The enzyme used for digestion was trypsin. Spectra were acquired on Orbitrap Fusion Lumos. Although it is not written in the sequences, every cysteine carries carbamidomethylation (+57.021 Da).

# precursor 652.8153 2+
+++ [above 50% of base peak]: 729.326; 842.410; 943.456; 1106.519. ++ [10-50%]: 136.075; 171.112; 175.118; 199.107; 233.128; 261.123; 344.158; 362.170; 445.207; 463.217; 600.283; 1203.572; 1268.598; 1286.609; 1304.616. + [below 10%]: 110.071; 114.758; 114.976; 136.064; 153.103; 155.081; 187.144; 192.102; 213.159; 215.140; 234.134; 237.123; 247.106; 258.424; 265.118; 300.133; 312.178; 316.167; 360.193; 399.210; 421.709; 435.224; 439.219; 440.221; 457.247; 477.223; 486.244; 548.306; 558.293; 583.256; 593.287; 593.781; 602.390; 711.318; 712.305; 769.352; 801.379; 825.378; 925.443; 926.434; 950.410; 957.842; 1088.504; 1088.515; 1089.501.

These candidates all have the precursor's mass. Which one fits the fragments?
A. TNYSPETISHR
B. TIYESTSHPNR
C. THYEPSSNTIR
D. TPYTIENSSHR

D fits best.

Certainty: 99%
Explained peaks: 175.118 [y1 +R] | 312.178 [y2 +H] | 399.210 [y3 +S] | 486.244 [y4 +S] | 600.283 [y5 +N] | 729.326 [y6 +E] | 842.410 [y7 +I] | 421.709 [y7++] | 943.456 [y8 +T] | 1106.519 [y9 +Y] | 1203.572 [y10 +P] | 199.107 [b2 +TP] | 362.170 [b3 +Y] | 463.217 [b4 +T] | 583.256 [y5-NH3] | 711.318 [y6-H2O] | 712.305 [y6-NH3] | 825.378 [y7-NH3] | 925.443 [y8-H2O] | 926.434 [y8-NH3] | 1088.515 [y9-H2O] | 1089.501 [y9-NH3] | 593.287 [y10-H2O++] | 593.781 [y10-NH3++] | 344.158 [b3-H2O] | 445.207 [b4-H2O] | 558.293 [b5-H2O] | 801.379 [b7-H2O] | 171.112 [a2] | 435.224 [a4] | 1304.616 [p] | 187.144 [internal TI-CO] | 215.140 [internal TI] | 233.128 [internal PY-CO] | 237.123 [internal YT-CO] | 247.106 [internal YT-H2O] | 261.123 [internal PY] | 265.118 [internal YT] | 110.071 [immonium H] | 136.075 [immonium Y]